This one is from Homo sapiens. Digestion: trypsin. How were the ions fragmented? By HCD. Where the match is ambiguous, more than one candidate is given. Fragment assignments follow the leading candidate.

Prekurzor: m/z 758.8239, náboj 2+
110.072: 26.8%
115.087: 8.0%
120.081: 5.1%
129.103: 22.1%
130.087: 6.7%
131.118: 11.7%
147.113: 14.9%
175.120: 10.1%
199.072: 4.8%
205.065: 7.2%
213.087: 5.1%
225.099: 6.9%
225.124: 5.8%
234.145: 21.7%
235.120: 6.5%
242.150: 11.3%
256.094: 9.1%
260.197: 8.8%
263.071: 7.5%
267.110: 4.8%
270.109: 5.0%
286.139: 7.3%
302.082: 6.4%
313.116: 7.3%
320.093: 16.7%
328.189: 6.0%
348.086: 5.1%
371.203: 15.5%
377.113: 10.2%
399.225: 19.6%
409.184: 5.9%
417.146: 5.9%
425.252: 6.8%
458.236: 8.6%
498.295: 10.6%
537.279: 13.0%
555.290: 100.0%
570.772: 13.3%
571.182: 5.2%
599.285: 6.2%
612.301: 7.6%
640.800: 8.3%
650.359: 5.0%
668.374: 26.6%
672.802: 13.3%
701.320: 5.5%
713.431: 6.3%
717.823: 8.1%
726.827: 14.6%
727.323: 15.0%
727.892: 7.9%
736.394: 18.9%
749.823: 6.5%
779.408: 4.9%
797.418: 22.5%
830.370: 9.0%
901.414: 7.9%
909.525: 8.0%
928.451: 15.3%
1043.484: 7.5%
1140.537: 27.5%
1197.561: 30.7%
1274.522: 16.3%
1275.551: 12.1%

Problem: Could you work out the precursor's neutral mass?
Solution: 1515.633 Da, which is the difference m/z − 1.00728 multiplied by 2.

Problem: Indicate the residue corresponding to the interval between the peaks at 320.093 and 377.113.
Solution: The match is glycine (G): gap 57.020, residue mass 57.021.

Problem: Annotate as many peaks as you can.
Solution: 147.113 y1 +K, 234.145 y2 +S, 371.203 y3 +H, 458.236 y4 +S, 555.290 y5 +P, 668.374 y6 +L, 797.418 y7 +E, 928.451 y8 +M, 1043.484 y9 +D, 1140.537 y10 +P, 570.772 y10^2+, 1197.561 y11 +G, 599.285 y11^2+, 672.802 y12^2+ +M(+15.99), 320.093 b3 +GDM(+15.99), 377.113 b4 +G, 129.103 y1-18, 130.087 y1-17, 537.279 y5-18, 650.359 y6-18, 779.408 y7-18, 640.800 y12-64^2+, 256.094 b3-64, 302.082 b3-18, 313.116 b4-64, 571.182 b6-18, 726.827 parent-64^2+, 749.823 parent-18^2+, 205.065 int. M(+15.99)G, 213.087 int. PD, 225.099 int. SH, 263.071 int. DM(+15.99), 270.109 int. GPD, 409.184 int. PSHS, 417.146 int. DM(+15.99)GP, 110.072 H immonium, 727.323 parent-64^2+ 13C

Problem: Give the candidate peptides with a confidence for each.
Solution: GDM(+15.99)GPDMELPSHSK (almost certain, 99%)

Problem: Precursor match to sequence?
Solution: With a calculated m/z of 758.8240, the error comes to -0.1 ppm.

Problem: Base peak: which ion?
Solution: It is y5 at m/z 555.290: the last 5 residues (PSHSK), charge 1+.

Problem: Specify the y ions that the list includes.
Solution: y1, y2, y3, y4, y5, y6, y7, y8, y9, y10, y11 and y12.